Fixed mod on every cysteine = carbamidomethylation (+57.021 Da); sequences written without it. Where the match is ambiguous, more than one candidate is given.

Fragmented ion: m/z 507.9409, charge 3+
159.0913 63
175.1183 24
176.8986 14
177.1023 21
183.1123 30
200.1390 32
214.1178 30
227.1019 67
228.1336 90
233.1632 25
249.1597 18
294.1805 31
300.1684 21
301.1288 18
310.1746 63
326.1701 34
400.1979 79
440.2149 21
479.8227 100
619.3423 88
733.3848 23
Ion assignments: 294.1805 = y2, 619.3423 = y5, 310.1746 = y5^2+, 733.3848 = y6, 214.1178 = b2, 400.1979 = b3, 200.1390 = internal IN-CO, 227.1019 = internal PE, 228.1336 = internal IN, 300.1684 = internal WL, 301.1288 = internal NW, 326.1701 = internal PEV, 440.2149 = internal NPEV, 159.0913 = imm W
Sequence: VNWLYINPEVFK
P(correct): 0.90
Chemical formula: C75H108N16O18; Theoretical neutral mass: 1520.8028 Da; Precursor error: -1.2 ppm; Explained intensity: 74%; Bond coverage: 5 of 11; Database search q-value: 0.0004; Taxon: Pseudomonas aeruginosa; Observed mass: 1520.801 Da

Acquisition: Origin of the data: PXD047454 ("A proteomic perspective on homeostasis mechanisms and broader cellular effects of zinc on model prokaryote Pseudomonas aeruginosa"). organism=Pseudomonas aeruginosa PAO1. The sample: material: cells; medium: M9 minimal medium; time: 16 h (mid-log phase). Proteolytic enzyme: trypsin. Analysis was carried out on Q Exactive.